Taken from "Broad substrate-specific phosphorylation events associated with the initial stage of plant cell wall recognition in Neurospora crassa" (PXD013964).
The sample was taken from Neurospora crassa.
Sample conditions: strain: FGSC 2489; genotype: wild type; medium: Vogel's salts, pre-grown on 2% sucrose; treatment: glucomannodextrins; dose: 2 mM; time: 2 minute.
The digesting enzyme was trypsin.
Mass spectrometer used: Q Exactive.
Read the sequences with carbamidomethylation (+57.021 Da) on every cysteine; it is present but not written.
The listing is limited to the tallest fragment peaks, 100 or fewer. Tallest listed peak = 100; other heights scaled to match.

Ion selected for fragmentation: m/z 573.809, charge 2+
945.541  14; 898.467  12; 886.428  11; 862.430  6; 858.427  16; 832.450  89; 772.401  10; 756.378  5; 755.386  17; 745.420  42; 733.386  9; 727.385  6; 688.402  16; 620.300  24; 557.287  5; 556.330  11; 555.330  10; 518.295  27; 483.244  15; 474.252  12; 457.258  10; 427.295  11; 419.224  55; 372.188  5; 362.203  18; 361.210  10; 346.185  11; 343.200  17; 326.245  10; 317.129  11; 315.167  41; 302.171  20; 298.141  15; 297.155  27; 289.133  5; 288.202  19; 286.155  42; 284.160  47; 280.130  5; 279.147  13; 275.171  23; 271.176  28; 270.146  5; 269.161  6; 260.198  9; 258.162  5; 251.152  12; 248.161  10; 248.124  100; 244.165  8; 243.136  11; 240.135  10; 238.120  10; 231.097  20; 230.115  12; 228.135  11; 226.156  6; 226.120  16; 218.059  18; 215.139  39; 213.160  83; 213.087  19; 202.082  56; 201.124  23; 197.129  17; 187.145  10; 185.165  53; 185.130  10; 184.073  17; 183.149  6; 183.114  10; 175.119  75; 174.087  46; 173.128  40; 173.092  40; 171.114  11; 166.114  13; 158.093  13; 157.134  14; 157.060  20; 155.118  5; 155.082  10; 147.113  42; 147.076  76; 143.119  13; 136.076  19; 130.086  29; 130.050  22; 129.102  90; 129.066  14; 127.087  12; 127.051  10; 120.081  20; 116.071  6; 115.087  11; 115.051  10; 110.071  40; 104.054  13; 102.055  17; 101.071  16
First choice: NSLSGGLVGSGAK
Posterior probability: 0.99
Modifications: none
Formula: C47H83N15O18
Intensity explained: 32%
Cleavages seen: 9 of 12
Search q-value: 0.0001
Protein's organism: Neurospora crassa
Observed mass: 1145.603 Da
Matched peaks:
mz,ion
129.102,y1-H2O
130.086,y1-NH3
147.113,y1
174.087,a2
184.073,b2-H2O
201.124,y2-NH3
202.082,b2
228.135,int GGL
275.171,y3
297.155,b3-H2O
298.141,b3-NH3
315.167,b3
362.203,y4
419.224,y5
518.295,y6
688.402,y8
745.420,y9
832.450,y10
945.541,y11